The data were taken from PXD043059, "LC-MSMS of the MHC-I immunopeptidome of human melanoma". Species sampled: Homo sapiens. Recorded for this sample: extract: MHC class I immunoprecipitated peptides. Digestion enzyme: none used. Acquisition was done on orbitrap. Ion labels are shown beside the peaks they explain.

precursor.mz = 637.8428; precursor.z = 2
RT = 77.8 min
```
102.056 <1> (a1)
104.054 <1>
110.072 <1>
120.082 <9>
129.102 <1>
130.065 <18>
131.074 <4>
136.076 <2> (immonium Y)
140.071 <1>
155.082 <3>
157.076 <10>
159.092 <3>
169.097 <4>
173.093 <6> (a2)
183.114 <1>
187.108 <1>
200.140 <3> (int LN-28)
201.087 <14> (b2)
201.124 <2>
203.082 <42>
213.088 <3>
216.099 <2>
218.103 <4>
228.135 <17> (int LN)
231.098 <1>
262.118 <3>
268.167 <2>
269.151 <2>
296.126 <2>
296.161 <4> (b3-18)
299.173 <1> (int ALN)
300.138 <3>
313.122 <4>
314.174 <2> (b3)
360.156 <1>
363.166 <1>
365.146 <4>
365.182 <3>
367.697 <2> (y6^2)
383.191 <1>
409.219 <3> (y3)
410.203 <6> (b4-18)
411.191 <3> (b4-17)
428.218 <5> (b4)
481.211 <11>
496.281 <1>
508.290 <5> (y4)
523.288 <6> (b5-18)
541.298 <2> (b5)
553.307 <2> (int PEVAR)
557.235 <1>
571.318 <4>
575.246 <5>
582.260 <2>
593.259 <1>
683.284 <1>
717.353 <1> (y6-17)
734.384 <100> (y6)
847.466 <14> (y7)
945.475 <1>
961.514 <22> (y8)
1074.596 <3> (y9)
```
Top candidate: EALNLPEVARY
Match confidence: very high, 99%
Mods: none
Elemental formula: C57H91N15O18
Calculated monoisotopic mass: 1273.6667 Da
Matched intensity: 57%
Bonds covered: 6 of 10
From protein: UDP-glucose 6-dehydrogenase (UGDH, O60701)
Species: Homo sapiens
Neutral mass: 1273.671 Da
Order not fixed by the main ion series: E1-A2, P6-E7, A9-Y11